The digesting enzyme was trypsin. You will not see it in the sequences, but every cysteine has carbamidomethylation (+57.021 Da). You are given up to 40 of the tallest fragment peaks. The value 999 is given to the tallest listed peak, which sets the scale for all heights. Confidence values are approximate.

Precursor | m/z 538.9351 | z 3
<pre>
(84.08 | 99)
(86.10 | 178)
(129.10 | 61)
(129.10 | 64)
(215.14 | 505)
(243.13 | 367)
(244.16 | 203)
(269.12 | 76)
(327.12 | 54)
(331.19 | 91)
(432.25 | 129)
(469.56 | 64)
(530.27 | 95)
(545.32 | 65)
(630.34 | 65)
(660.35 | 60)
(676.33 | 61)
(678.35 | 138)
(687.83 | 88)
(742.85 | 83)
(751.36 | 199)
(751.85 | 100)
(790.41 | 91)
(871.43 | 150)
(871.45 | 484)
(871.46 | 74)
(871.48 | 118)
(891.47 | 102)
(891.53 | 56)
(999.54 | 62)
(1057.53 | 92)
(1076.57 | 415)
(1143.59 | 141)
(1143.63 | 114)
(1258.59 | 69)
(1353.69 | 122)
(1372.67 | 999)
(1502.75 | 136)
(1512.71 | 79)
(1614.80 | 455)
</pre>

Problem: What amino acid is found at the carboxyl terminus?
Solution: It is lysine (K).

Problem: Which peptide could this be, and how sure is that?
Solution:
- LENDGSKPNDLTSPK (99%)

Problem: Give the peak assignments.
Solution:
mz,ion
1372.67,y13
215.14,a2
871.45,y8
1614.80,prec
243.13,b2
244.16,y2
751.36,y14++
86.10,imm L/I
1143.59,y11
432.25,y4
742.85,y14-NH3++
545.32,y5
999.54,y9
660.35,y6

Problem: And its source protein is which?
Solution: Outer membrane protein assembly factor BamA (bamA, O25369, Helicobacter pylori), residues 21 to 35.

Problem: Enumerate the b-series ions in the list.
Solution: b2.

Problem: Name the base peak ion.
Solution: The peak at m/z 1372.67 is the ion y13, which here means the last 13 residues (NDGSKPNDLTSPK), charge 1+.